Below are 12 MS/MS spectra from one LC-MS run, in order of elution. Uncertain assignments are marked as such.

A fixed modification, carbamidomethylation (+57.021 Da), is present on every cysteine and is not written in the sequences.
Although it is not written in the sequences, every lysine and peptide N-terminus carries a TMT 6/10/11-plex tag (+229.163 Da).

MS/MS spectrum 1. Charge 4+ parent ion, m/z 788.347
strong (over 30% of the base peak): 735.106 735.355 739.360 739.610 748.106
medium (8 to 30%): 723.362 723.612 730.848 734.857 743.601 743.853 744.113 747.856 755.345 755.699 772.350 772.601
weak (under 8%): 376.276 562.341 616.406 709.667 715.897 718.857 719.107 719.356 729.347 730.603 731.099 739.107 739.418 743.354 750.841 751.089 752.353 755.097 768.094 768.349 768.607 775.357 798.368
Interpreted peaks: 376.276 is y1 | 562.341 is y3 | 709.667 is b14^3 | 752.353 is b15^3 | 772.350 is parent-CH4SO^4 | 772.601 is parent-CH4SO^4 isotope
Potential peptides:
- M(ox)THNHSNNNNDNMKQS(ph)S(ph)GEK [35%]
- M(ox)THNHS(ph)NNNNDNMKQS(ph)SGEK [20%]
- M(ox)THNHS(ph)NNNNDNMKQSS(ph)GEK [15%]
- MTHNHSNNNNDNM(ox)KQS(ph)S(ph)GEK [5%]
The peaks do not settle the modification site.

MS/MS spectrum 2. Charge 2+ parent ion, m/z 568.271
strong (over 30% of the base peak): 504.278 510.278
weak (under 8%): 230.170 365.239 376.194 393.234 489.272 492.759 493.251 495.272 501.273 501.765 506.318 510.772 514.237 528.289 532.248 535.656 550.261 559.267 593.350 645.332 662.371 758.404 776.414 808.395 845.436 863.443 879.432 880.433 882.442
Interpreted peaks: 376.194 is y3 | 393.234 is b1 | 506.318 is b2 | 593.350 is b3 | 532.248 is y5-H3PO4 | 645.332 is y6-H3PO4 | 662.371 is b4-H3PO4 | 776.414 is b5-H3PO4 | 863.443 is b6-H3PO4 | 365.239 is a1 | 559.267 is parent-H2O^2 | 230.170 is whole tag
Potential peptides:
- YLSS(ph)NSR [85%]
Share of listed intensity explained: 15%
Stretches of unproven order: N5-R7

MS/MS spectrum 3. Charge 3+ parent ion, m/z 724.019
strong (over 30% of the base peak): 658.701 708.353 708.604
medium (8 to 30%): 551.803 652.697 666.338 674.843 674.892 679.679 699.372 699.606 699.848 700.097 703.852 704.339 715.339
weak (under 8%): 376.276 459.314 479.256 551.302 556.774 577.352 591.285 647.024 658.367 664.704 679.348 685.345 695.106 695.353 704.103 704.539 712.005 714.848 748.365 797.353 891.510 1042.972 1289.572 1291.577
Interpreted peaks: 376.276 is y1 | 577.352 is y3 | 891.510 is y6 | 556.774 is b5^2 | 797.353 is b9^2 | 591.285 is b6-H3PO4^2 | 748.365 is b9-H3PO4^2
Potential peptides:
- DKS(ph)NES(ph)SNINSK [80%]
- DKS(ph)NESS(ph)NINSK [5%]
The peaks do not settle the modification site.

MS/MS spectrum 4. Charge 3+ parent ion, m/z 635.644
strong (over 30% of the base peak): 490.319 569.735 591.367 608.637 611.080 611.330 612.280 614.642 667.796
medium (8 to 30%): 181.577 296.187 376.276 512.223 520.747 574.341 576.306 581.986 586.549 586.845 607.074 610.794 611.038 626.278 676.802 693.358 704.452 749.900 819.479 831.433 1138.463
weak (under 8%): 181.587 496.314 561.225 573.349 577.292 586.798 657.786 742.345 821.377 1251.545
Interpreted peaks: 512.223 is b7^2 | 1138.463 is b8 | 569.735 is b8^2 | 1251.545 is b9 | 626.278 is b9^2 | 520.747 is b8-H3PO4^2 | 577.292 is b9-H3PO4^2
Potential peptides:
- SAPS(ph)HFSDLDYK [80%]
- S(ph)APSHFSDLDYK [5%]
The peaks do not settle the modification site.

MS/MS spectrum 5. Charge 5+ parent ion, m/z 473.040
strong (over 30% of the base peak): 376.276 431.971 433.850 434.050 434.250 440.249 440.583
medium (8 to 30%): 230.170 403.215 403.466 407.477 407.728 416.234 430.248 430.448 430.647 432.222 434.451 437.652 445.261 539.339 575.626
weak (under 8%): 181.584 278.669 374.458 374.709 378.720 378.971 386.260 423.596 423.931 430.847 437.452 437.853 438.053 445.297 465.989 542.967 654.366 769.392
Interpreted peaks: 376.276 is y1 | 539.339 is y2 | 654.366 is y3 | 769.392 is y4 | 230.170 is whole tag
Potential peptides:
- HS(ph)RIS(ph)HKQDDYK [90%]
Share of listed intensity explained: 13%
Stretches of unproven order: H1-Q8

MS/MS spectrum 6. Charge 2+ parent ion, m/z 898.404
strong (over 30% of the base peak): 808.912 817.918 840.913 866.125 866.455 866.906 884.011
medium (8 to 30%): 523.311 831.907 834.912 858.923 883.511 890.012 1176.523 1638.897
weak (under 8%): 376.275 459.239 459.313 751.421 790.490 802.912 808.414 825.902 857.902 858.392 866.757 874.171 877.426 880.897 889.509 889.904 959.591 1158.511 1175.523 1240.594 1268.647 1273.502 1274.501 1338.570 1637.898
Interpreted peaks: 376.275 is y1 | 523.311 is y2 | 751.421 is y4 | 459.239 is b2 | 1273.502 is b9 | 459.313 is y2-CH4SO | 1175.523 is b9-H3PO4 | 1274.501 is b9 isotope
Potential peptides:
- NDMNS(ph)SSLDM(ox)K [55%]
- NDMNSS(ph)SLDM(ox)K [20%]
- NDMNSSS(ph)LDM(ox)K [15%]
The peaks do not settle the modification site.

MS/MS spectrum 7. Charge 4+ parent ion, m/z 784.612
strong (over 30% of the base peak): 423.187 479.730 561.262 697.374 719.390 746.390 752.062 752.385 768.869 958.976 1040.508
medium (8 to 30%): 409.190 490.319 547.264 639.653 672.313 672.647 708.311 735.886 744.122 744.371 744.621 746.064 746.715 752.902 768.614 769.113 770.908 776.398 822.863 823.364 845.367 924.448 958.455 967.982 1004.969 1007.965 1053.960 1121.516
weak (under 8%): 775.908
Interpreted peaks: 490.319 is y2 | 697.374 is y9^2 | 1007.965 is y14^2 | 672.313 is y14^3 | 708.311 is b4 | 845.367 is b5 | 423.187 is b5^2 | 958.455 is b6 | 479.730 is b6^2 | 1121.516 is b7 | 561.262 is b7^2 | 958.976 is y14-H3PO4^2 | 1040.508 is y15-H3PO4^2 | 822.863 is b12-H3PO4^2 | 768.614 is parent-CH4SO^4 | 672.647 is y14^3 isotope | 823.364 is b12-H3PO4^2 isotope
Potential peptides:
- EM(ox)SDHIYPS(ph)QNDIRNYNNENK [90%]
Share of listed intensity explained: 47%
Stretches of unproven order: E1-D4, P8-D12, I13-E19, N20-K21

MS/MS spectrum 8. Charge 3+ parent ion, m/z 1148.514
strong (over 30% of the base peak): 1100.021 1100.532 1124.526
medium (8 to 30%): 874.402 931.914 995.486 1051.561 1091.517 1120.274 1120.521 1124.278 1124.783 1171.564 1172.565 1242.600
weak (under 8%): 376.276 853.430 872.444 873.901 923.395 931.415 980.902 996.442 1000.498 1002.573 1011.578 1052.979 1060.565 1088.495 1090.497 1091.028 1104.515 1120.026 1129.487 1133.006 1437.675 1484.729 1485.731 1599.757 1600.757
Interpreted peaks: 376.276 is y1 | 853.430 is y5 | 1000.498 is y6 | 1171.564 is y8 | 1242.600 is y9 | 1484.729 is y11 | 1599.757 is y12 | 872.444 is b5 | 873.901 is b13-H3PO4^2 | 931.415 is b14-H3PO4^2 | 874.402 is b13-H3PO4^2 isotope | 931.914 is b14-H3PO4^2 isotope | 1172.565 is y8 isotope | 1485.731 is y11 isotope | 1600.757 is y12 isotope
Potential peptides:
- NRQEDS(ph)NLGYNEDDEIAGNFCETSK [90%]
Share of listed intensity explained: 23%
Stretches of unproven order: N1-D5, S6-D13, E15-I16, G18-N19, C21-S24

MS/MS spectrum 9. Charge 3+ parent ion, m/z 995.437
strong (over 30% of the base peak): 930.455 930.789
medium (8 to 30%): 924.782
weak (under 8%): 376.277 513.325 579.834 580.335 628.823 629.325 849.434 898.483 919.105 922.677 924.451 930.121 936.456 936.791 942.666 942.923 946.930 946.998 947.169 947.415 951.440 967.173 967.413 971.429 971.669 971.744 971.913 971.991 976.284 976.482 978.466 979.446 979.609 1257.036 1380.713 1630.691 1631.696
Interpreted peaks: 376.277 is y1 | 849.434 is b5 | 978.466 is b6 | 1630.691 is b11 | 628.823 is y8-H3PO4^2 | 629.325 is y8-H3PO4^2 isotope | 1631.696 is b11 isotope
Potential peptides:
- NYNVEENMEYDS(ph)LNNFS(ph)RK [60%]

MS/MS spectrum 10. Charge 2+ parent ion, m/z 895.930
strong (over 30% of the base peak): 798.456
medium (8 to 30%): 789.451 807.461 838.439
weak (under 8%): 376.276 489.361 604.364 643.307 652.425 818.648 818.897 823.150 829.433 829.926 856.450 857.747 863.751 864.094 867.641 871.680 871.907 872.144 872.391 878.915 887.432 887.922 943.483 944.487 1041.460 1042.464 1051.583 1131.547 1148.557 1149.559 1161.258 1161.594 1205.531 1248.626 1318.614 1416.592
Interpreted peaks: 376.276 is y1 | 489.361 is y2 | 652.425 is y3 | 1148.557 is y7 | 643.307 is b3 | 1041.460 is b7-H3PO4
Potential peptides:
- S(ph)FVS(ph)NNTYLK [60%]
- S(ph)FVSNNT(ph)YLK [30%]
The peaks do not settle the modification site.

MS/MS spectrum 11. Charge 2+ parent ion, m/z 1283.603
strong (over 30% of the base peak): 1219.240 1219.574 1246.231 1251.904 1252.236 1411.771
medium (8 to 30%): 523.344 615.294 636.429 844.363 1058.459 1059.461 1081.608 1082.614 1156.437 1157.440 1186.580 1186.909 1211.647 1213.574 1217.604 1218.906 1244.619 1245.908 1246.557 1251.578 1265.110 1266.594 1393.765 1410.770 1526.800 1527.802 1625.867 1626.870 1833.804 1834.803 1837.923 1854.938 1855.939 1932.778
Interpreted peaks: 523.344 is y2 | 636.429 is y3 | 1081.608 is y7 | 1410.770 is y10 | 1156.437 is b8 | 615.294 is b4-H3PO4 | 844.363 is b6-H3PO4 | 1058.459 is b8-H3PO4 | 1059.461 is b8-H3PO4 isotope | 1082.614 is y7 isotope | 1157.440 is b8 isotope
Potential peptides:
- S(ph)NSDNDVDSLETTQDIFK [55%]
- SNS(ph)DNDVDSLETTQDIFK [35%]
The peaks do not settle the modification site.

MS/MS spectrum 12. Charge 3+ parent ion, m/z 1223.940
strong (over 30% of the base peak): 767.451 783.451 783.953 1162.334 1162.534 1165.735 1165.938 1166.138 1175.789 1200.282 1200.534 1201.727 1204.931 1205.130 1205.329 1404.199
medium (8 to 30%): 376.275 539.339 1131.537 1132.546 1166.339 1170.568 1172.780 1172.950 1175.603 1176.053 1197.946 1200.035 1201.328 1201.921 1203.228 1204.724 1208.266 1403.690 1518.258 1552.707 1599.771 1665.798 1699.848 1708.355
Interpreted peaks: 376.275 is y1 | 539.339 is y2 | 767.451 is y4 | 1131.537 is b8 | 783.451 is y10-H3PO4^2 | 783.953 is y10-H3PO4^2 isotope | 1132.546 is b8 isotope
Potential peptides:
- VQEEEESAYQEIVQDGS(ph)VTKDVEYK [50%]
- VQEEEESAYQEIVQDGSVT(ph)KDVEYK [10%]
The peaks do not settle the modification site.

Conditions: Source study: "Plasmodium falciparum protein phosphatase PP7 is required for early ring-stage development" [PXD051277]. The sample derives from Plasmodium falciparum 3D7. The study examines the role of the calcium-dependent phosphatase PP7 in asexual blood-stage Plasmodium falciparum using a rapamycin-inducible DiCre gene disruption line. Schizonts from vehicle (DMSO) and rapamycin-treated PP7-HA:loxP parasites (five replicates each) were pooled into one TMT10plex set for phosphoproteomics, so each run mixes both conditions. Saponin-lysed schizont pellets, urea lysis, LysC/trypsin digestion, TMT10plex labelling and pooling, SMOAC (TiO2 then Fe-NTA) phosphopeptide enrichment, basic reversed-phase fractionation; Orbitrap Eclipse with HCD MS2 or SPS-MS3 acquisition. Recorded for this sample: strain: 3D7 DiCre PP7-HA:loxP; material: schizonts (saponin-lysed parasite pellet); medium: RPMI 1640 with Albumax II in human erythrocytes; extract: SMOAC phosphopeptide enrichment, basic reversed-phase fractionation; tmt channels: vehicle (DMSO) vs rapamycin-induced PP7 disruption, 5 each; fraction: fraction 4. The proteins had been digested by trypsin. Instrument: Orbitrap Eclipse, CID.